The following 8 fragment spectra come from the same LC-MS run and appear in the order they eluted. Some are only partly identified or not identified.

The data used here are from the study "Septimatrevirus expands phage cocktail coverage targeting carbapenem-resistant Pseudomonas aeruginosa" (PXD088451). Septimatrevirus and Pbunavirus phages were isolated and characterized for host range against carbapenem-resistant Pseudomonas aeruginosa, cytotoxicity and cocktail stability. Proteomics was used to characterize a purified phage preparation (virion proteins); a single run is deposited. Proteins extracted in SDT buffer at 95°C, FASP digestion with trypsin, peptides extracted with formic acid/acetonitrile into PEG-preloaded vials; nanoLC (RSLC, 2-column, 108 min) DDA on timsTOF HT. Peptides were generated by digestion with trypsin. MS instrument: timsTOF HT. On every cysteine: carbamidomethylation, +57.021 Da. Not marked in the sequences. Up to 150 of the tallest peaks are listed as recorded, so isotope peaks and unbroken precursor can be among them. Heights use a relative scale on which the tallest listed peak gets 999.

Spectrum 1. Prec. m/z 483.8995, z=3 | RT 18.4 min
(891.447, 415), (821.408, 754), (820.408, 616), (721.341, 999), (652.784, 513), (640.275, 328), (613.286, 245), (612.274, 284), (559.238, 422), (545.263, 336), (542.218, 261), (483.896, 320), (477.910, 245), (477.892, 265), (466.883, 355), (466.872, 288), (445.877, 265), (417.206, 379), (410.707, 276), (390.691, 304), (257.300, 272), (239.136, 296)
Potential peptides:
1) QSQNTAVDESDKK (probable)
Ions assigned:
y4^2 239.136
y7^2 410.707
precursor-H2O^3 477.892
b5-NH3 542.218
y10-NH3^2 545.263
b6-H2O 612.274
y6 721.341
y7 820.408
y8 891.447

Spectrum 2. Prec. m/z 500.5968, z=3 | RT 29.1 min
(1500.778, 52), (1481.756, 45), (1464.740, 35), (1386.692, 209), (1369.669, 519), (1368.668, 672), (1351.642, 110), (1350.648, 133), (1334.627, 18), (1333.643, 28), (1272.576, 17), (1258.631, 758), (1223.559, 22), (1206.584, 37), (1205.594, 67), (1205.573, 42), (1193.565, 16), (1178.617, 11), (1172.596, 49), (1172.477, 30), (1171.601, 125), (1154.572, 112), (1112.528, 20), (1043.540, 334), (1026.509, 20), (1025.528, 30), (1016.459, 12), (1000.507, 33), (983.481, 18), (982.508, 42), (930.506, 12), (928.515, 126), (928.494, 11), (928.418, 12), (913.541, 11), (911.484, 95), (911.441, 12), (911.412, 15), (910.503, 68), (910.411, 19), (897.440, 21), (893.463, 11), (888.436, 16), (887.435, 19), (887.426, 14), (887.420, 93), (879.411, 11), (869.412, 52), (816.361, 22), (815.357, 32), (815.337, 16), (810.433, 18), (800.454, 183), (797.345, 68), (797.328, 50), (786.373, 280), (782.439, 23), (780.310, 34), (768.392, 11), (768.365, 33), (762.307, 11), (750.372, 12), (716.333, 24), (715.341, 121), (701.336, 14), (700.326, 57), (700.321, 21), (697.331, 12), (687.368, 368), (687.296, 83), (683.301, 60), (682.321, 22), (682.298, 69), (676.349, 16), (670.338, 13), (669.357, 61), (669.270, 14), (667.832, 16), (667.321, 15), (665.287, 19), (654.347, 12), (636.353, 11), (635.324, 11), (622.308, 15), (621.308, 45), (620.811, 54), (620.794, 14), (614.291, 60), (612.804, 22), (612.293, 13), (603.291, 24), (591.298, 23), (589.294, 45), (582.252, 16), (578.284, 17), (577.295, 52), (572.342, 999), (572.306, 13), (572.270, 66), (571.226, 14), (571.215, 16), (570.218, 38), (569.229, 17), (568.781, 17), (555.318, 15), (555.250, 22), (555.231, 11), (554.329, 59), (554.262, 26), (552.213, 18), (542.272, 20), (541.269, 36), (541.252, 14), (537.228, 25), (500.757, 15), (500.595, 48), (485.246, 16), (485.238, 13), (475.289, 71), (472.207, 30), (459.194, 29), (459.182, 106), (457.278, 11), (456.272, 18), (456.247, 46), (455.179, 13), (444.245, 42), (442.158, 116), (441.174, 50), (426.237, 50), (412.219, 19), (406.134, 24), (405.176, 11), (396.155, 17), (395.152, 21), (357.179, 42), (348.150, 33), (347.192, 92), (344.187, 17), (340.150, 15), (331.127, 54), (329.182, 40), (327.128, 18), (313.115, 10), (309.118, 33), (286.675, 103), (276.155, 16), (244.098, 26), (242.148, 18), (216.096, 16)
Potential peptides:
1) IQSQDQIDPKAEK (secure)
Ions assigned:
internal QS 216.096
b2 242.148
y2 276.155
y5^2 286.675
internal SQD-H2O 313.115
b3 329.182
internal SQD 331.127
y6^2 344.187
y3 347.192
internal DQI 357.179
internal DPKA 412.219
internal PKAE 426.237
y8-NH3^2 456.247
y4-H2O 457.278
internal QSQD 459.182
internal DQID 472.207
y4 475.289
internal QDQI 485.238
precursor^3 500.595
b5-H2O 554.262
y5-H2O 554.329
b5-NH3 555.250
y5-NH3 555.318
b10-NH3^2 568.781
b5 572.270
y5 572.342
b10^2 577.295
y11-H2O^2 620.811
y11-H2O^2 13C 621.308
y6-H2O 669.357
y6-NH3 670.338
b6-H2O 682.321
y6 687.368
b6 700.326
y7-H2O 782.439
y7 800.454
y8-H2O 910.503
y8-NH3 911.484
y8 928.515
y9-H2O 1025.528
y9-NH3 1026.509
y9 1043.540
y10-NH3 1154.572
y10 1171.601
y10 13C 1172.596
y11 1258.631
y12-H2O 1368.668
y12-H2O 13C 1369.669
y12 1386.692

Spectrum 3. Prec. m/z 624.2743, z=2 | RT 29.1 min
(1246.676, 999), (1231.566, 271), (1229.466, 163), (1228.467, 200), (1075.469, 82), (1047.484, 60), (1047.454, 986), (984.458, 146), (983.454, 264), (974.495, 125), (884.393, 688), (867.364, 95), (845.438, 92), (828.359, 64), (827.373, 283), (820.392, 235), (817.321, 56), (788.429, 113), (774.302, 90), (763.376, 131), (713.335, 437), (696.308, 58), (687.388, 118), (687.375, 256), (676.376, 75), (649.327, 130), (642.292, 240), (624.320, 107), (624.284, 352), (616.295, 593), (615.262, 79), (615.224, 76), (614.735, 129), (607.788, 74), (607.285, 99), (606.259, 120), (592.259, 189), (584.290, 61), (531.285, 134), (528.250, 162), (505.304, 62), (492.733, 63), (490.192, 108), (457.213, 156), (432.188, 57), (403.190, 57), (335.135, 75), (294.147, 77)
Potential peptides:
1) AEYGNANAYM(+15.99)K (secure)
Ions assigned:
y2 294.147
internal YGN 335.135
y3 457.213
y4 528.250
b6 606.259
precursor-H2O^2 615.262
y5 642.292
y6-CH4SO 649.327
y6-NH3 696.308
y6 713.335
y7-CH4SO 763.376
b8-NH3 774.302
y8-CH4SO 820.392
y7 827.373
y8-NH3 867.364
y8 884.393
y9-CH4SO 983.454
y9-CH4SO 13C 984.458
y9 1047.454

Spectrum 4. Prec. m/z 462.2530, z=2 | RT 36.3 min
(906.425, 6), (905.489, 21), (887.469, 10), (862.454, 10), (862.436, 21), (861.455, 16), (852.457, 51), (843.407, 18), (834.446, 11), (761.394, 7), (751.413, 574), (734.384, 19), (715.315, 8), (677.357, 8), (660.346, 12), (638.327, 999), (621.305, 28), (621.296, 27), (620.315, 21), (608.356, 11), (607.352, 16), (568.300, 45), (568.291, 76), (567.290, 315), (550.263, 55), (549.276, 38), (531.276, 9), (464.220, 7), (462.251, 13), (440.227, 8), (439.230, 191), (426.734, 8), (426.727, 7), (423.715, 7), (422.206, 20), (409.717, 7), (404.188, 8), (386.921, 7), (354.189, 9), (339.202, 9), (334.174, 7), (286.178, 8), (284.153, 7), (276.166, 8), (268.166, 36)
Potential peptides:
1) ATLAQYTR (secure)
Ions assigned:
b3-H2O 268.166
y2 276.166
b3 286.178
b4-H2O 339.202
y3-NH3 422.206
y7^2 426.734
y3 439.230
precursor^2 462.251
y4-H2O 549.276
y4-NH3 550.263
y4 567.290
y4 13C 568.291
y5-H2O 620.315
y5-NH3 621.296
y5 638.327
y6-NH3 734.384
y6 751.413
y7-H2O 834.446
y7 852.457

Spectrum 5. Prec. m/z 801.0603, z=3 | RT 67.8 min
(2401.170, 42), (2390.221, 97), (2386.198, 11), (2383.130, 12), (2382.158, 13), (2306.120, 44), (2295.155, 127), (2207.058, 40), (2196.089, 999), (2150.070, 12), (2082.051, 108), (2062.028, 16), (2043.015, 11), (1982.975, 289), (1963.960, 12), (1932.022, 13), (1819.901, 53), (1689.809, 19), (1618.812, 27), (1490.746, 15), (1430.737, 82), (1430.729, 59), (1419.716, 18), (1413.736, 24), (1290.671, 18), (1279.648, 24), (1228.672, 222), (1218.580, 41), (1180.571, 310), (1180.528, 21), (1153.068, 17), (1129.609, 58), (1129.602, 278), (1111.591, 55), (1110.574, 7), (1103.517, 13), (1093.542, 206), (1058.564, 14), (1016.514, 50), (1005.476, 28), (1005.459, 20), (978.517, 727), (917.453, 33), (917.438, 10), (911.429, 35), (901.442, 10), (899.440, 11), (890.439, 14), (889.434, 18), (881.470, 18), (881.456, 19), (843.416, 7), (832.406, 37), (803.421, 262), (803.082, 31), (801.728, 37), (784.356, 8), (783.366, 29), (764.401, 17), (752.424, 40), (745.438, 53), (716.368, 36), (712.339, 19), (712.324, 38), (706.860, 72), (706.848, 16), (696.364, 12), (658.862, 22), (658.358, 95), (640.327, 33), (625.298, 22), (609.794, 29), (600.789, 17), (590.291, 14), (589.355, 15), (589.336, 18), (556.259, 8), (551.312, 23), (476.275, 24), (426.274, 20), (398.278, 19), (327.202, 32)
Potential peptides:
1) FDVGLSDKTDVLEAQASYDTAR (probable)
Ions assigned:
y10^2 556.259
y5 625.298
y6 712.324
y7 783.366
y8 911.429
b12 1290.671
b13 1419.716
b14 1490.746
b15 1618.812
y18 1982.975
precursor 2401.170

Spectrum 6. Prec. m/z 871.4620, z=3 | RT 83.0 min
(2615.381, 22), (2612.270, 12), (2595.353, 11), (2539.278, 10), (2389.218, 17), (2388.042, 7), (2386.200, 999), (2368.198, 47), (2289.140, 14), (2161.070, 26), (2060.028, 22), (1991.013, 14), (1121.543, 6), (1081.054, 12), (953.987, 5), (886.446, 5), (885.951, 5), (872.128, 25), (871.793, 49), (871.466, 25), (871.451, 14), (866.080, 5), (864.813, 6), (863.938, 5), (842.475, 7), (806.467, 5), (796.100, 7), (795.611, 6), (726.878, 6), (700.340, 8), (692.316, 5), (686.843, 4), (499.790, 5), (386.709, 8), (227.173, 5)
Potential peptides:
1) LIPQTAAFRPDATGWNWEVNVVK (uncertain)
Ions assigned:
b2 227.173
b9^2 499.790
b8 842.475
y15^2 885.951
y15^2 13C 886.446
y19^2 1081.054
y18 2060.028
y19 2161.070
y20 2289.140
y21-H2O 2368.198
y21 2386.200

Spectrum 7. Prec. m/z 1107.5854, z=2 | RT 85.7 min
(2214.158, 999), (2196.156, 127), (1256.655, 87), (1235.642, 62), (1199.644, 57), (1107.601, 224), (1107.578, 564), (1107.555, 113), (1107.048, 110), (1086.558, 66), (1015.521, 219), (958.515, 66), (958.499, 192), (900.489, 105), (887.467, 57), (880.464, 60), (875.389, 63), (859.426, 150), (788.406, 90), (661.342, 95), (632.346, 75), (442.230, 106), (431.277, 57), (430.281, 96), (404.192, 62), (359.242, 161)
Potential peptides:
1) ALAEAGFQAVQLDVNDAAALAR (probable)
Ions assigned:
y3 359.242
internal AGFQ 404.192
y4 430.281
internal LDVN 442.230
b8 788.406
b9 859.426
y9 900.489
b10 958.499
y10 1015.521
b11 1086.558
precursor^2 1107.578
b12 1199.644
y12 1256.655
precursor 2214.158

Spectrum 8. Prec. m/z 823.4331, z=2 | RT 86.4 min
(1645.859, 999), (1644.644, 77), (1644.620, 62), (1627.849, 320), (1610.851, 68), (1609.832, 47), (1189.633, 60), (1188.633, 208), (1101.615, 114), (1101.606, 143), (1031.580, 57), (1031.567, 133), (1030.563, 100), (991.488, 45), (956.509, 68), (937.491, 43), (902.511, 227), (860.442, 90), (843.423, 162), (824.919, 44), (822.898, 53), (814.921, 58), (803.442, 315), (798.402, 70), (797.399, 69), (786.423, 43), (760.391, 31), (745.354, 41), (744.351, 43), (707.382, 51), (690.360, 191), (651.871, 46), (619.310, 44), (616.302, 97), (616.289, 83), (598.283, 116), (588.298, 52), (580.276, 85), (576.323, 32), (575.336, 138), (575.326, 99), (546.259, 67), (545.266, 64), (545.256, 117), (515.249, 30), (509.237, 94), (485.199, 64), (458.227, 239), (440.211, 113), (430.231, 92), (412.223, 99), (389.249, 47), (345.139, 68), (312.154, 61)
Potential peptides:
1) AGDTLSAQVLDWTLR (secure)
Ions assigned:
b4 345.139
y3 389.249
a5 430.231
b5-H2O 440.211
b5 458.227
b6 545.256
b6 13C 546.259
y4 575.326
a7 588.298
b7-H2O 598.283
b7 616.289
y5 690.360
b8 744.351
b8 13C 745.354
y6-NH3 786.423
y6 803.442
precursor-NH3^2 814.921
b9 843.423
y7 902.511
b10 956.509
y8 1030.563
y9 1101.606
y10 1188.633
y10 13C 1189.633
precursor 1645.859